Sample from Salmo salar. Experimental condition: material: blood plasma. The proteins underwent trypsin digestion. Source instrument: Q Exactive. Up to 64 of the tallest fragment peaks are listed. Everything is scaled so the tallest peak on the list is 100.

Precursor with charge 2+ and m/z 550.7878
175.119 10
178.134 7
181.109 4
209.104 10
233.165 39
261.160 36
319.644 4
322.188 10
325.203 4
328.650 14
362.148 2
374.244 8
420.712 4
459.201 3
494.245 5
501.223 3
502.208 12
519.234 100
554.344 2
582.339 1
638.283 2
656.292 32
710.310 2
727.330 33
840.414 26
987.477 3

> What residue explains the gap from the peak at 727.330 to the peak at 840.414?
The peaks are 113.084 apart, matching leucine or isoleucine (L/I) with residue mass 113.084.

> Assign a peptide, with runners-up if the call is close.
LFLAHPSC[Carbamidomethyl]R
Chance of being right: 99%

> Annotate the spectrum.
y1+ = 175.119 | AH-CO internal = 181.109 | AH internal = 209.104 | a2+ = 233.165 | b2+ = 261.160 | y5-H2O++ = 319.644 | LAH internal = 322.188 | y5++ = 328.650 | b3+ = 374.244 | y7++ = 420.712 | y8++ = 494.245 | y4-H2O+ = 501.223 | y4-NH3+ = 502.208 | y4+ = 519.234 | a5+ = 554.344 | b5+ = 582.339 | y5-H2O+ = 638.283 | y5+ = 656.292 | y6-NH3+ = 710.310 | y6+ = 727.330 | y7+ = 840.414 | y8+ = 987.477